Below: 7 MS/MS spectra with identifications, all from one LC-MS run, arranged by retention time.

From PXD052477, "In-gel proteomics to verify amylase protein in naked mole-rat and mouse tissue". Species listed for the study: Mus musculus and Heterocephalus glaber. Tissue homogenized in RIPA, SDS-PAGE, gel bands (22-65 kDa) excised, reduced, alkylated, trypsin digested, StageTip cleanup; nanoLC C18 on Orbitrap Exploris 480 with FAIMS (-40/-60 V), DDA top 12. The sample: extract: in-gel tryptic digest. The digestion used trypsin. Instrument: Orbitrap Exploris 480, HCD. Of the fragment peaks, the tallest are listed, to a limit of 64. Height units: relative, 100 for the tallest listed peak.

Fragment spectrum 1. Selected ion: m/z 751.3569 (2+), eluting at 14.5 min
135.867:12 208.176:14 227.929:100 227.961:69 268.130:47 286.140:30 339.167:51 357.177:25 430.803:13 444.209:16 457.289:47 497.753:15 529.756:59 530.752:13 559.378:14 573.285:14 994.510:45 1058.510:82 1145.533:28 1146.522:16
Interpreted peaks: [(457.289, "y4"), (1058.510, "y11"), (529.756, "y11(2+)"), (1145.533, "y12 +S"), (286.140, "b3 +(ac)-AAT"), (357.177, "b4 +A"), (444.209, "b5 +S"), (994.510, "y11-64"), (268.130, "b3-18"), (339.167, "b4-18")]
Proposed peptide: (ac)-AATASPGAGGM(ox)DGKPR (high, 90%)
Matched intensity: 61%
Cleavages seen: 4 of 15

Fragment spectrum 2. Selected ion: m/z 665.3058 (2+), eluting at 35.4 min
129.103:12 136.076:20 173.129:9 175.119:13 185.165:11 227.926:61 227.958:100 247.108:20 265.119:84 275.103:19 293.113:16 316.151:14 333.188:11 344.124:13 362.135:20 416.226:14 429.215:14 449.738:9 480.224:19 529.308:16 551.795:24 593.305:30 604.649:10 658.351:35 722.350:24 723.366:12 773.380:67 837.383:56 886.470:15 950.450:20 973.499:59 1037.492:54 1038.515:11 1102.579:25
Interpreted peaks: [(175.119, "y1 +R"), (333.188, "y3 +AS"), (480.224, "y4 +M(ox)"), (593.305, "y5 +I"), (722.350, "y6 +E"), (837.383, "y7 +D"), (1037.492, "y9 +SL"), (293.113, "b2 +EY"), (416.226, "y4-64"), (529.308, "y5-64"), (658.351, "y6-64"), (773.380, "y7-64"), (973.499, "y9-64"), (275.103, "b2-18"), (362.135, "b3-18"), (265.119, "a2"), (316.151, "internal SLD"), (136.076, "imm. Y")]
Proposed peptide: EYSLDEIM(ox)ASR (very high, 99%)
Matched intensity: 61%
Cleavages seen: 7 of 10

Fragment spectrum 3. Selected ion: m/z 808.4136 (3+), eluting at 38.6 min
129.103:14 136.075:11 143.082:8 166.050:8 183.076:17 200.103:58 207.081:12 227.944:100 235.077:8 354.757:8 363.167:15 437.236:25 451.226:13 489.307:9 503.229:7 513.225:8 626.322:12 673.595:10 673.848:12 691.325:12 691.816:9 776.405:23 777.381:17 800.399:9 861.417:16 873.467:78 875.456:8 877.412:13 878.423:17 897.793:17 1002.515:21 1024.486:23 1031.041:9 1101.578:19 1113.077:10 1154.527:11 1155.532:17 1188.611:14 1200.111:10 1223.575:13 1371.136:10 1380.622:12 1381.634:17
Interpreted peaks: [(489.307, "y4"), (776.405, "y7 +SAE"), (873.467, "y8 +P"), (437.236, "y8(2+)"), (1002.515, "y9 +E"), (1101.578, "y10 +V"), (1031.041, "y19(2+)"), (200.103, "b2 +AQ"), (363.167, "b3 +Y"), (1223.575, "b11"), (129.103, "y1-18"), (183.076, "b2-17"), (136.075, "imm. Y")]
Proposed peptide: AQYPGVHINNEVVEPSAEQITK (high, 90%)
Matched intensity: 41%
Cleavages seen: 8 of 21

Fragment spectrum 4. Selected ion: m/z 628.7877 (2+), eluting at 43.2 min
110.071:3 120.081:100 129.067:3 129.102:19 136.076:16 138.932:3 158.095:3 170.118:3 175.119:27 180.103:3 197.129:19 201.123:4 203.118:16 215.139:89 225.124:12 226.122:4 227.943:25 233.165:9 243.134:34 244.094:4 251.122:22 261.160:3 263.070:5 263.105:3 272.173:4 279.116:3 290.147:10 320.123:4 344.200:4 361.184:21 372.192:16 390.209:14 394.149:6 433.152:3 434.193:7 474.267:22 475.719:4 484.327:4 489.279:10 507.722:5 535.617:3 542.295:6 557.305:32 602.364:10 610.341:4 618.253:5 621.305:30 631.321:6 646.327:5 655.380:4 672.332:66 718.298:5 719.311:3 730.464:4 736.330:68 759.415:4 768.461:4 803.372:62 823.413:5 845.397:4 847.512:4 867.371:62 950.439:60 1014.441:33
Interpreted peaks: [(175.119, "y1 +R"), (290.147, "y2 +D"), (361.184, "y3 +A"), (474.267, "y4 +L"), (621.305, "y5 +M(ox)"), (736.330, "y6 +D"), (867.371, "y7 +M"), (434.193, "y7(2+)"), (1014.441, "y8 +F"), (507.722, "y8(2+)"), (243.134, "b2 +EL"), (158.095, "y1-17"), (557.305, "y5-64"), (672.332, "y6-64"), (719.311, "y6-17"), (803.372, "y7-64"), (950.439, "y8-64"), (225.124, "b2-18"), (372.192, "b3-18"), (215.139, "a2"), (233.165, "internal LF-28"), (251.122, "internal FM-28"), (261.160, "internal LF"), (263.070, "internal DM(ox)"), (279.116, "internal FM"), (120.081, "imm. F")]
Proposed peptide: ELFMDM(ox)LADR (very high, 99%)
Matched intensity: 76%
Cleavages seen: 8 of 9

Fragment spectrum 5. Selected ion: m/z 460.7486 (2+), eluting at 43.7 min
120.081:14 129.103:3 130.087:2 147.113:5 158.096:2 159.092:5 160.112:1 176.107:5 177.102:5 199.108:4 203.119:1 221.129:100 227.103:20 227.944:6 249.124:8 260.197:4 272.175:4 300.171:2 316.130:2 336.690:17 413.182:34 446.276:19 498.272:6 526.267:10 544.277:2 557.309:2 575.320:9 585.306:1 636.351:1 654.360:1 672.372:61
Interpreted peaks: [(147.113, "y1 +K"), (260.197, "y2 +L"), (446.276, "y3 +W"), (575.320, "y4 +E"), (672.372, "y5 +P"), (336.690, "y5(2+)"), (249.124, "b2 +TF"), (129.103, "y1-18"), (130.087, "y1-17"), (557.309, "y4-18"), (654.360, "y5-18"), (221.129, "a2"), (199.108, "internal PE-28"), (227.103, "internal PE"), (272.175, "internal WL-28"), (300.171, "internal WL"), (316.130, "internal EW"), (413.182, "internal PEW"), (526.267, "internal PEWL"), (120.081, "imm. F"), (159.092, "imm. W")]
Proposed peptide: TFPEWLK (very high, 99%)
Matched intensity: 91%
Cleavages seen: 5 of 6

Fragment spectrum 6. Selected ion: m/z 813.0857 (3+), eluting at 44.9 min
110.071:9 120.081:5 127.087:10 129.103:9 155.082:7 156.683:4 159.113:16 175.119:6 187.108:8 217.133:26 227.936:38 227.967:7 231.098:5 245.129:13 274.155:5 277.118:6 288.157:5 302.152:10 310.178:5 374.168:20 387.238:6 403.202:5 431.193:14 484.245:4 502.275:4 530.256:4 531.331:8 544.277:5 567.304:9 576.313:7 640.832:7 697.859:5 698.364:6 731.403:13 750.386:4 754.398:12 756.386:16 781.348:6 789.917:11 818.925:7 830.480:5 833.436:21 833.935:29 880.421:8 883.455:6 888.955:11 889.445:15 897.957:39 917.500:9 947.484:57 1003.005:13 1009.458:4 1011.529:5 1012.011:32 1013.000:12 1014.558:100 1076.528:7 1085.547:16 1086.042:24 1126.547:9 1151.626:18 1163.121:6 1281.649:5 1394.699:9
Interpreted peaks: [(175.119, "y1 +R"), (531.331, "y5"), (731.403, "y7 +AE"), (830.480, "y8 +V"), (917.500, "y9 +S"), (1014.558, "y10 +P"), (1151.626, "y11 +H"), (576.313, "y11(2+)"), (640.832, "y12(2+) +E"), (1394.699, "y13 +N"), (697.859, "y13(2+)"), (754.398, "y14(2+) +L"), (789.917, "y15(2+) +A"), (833.436, "y16(2+) +S"), (897.957, "y17(2+) +E"), (947.484, "y18(2+) +V"), (1012.011, "y19(2+) +E"), (1085.547, "y20(2+) +F"), (756.386, "y21(3+) +P"), (544.277, "b5"), (889.445, "b17(2+)"), (567.304, "y11-18(2+)"), (888.955, "y17-18(2+)"), (1003.005, "y19-18(2+)"), (1076.528, "y20-18(2+)"), (880.421, "b17-18(2+)"), (127.087, "internal GP-28"), (155.082, "internal GP"), (159.113, "internal SV-28"), (187.108, "internal SV"), (217.133, "internal PF-28"), (245.129, "internal PF"), (277.118, "internal FE"), (302.152, "internal GPF"), (431.193, "internal GPFE"), (484.245, "internal PSVAE"), (110.071, "imm. H"), (120.081, "imm. F"), (698.364, "y13(2+) iso1"), (833.935, "y16(2+) iso1"), (1086.042, "y20(2+) iso1")]
Proposed peptide: IGPFEVESALNEHPSVAESAVVR (very high, 99%)
Matched intensity: 78%
Cleavages seen: 18 of 22

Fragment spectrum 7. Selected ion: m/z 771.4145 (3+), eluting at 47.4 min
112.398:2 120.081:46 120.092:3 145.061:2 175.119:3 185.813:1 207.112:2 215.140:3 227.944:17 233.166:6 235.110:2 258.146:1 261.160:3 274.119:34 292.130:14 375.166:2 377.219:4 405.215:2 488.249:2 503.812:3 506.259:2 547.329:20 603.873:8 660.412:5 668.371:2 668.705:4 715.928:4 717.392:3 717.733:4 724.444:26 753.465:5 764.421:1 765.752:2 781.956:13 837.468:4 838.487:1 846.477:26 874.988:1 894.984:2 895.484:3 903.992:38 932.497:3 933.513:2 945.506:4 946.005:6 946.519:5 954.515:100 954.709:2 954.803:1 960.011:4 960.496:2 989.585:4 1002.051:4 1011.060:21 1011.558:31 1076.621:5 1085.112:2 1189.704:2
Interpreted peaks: [(175.119, "y1 +R"), (753.465, "y7"), (503.812, "y9(2+) +PR"), (547.329, "y10(2+) +S"), (603.873, "y11(2+) +L"), (660.412, "y12(2+) +L"), (724.444, "y13(2+) +Q"), (781.956, "y14(2+) +D"), (846.477, "y15(2+) +E"), (903.992, "y16(2+) +D"), (954.515, "y17(2+) +T"), (1011.060, "y18(2+) +L"), (145.061, "b2 +GS"), (292.130, "b3 +F"), (405.215, "b4 +L"), (506.259, "b5 +T"), (989.585, "y9-17"), (1076.621, "y10-17"), (1189.704, "y11-17"), (715.928, "y13-17(2+)"), (837.468, "y15-18(2+)"), (894.984, "y16-18(2+)"), (895.484, "y16-17(2+)"), (945.506, "y17-18(2+)"), (946.005, "y17-17(2+)"), (1002.051, "y18-18(2+)"), (274.119, "b3-18"), (488.249, "b5-18"), (960.496, "b18-18(2+)"), (377.219, "a4"), (207.112, "internal SF-28"), (215.140, "internal LT"), (233.166, "internal FL-28"), (235.110, "internal SF"), (261.160, "internal FL"), (120.081, "imm. F"), (1011.558, "y18(2+) iso1")]
Proposed peptide: GSFLTDEDQLLSPRPAPLLSR (very high, 99%)
Matched intensity: 88%
Cleavages seen: 13 of 20